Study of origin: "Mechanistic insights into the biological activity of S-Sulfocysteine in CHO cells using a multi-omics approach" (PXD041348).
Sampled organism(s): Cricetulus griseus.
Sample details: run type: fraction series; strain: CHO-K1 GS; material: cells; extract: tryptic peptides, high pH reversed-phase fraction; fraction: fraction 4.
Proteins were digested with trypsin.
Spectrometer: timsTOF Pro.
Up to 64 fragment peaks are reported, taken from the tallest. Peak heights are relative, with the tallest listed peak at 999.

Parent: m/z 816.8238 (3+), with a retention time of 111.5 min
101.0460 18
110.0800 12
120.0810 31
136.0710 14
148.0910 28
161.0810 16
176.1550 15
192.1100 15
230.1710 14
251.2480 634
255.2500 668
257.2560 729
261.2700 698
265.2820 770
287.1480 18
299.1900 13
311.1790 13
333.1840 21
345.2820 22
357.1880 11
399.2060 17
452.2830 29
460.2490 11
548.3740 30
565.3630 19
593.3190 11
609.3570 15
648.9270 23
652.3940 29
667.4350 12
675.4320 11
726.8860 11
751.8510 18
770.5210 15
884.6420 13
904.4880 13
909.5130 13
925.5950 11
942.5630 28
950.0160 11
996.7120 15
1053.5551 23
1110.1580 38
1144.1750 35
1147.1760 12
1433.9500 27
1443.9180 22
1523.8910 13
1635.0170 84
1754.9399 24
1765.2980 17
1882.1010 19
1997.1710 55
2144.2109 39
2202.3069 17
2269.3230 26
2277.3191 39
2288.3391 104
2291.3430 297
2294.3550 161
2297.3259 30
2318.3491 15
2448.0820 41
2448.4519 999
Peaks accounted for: 996.7120 y3; 648.9270 y6^2+; 942.5630 y12^2+; 1997.1710 y13; 452.2830 b1; 565.3630 b2; 652.3940 b3; 909.5130 b5; 1053.5551 b7; 2448.4519 precursor; 120.0810 imm(F)
Call: (+304.21)-FLSQESGVAQTLK(+304.21)K(+304.21) [strong, 90%]
Monoisotopic mass: 2447.4569 Da; Matched intensity: 20%; Cleavages seen: 7 of 13; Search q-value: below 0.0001; Precursor neutral mass: 2447.450 Da; Order not shown by the fragments: Q4-E5, S6-G7, A9-T11, L12-K14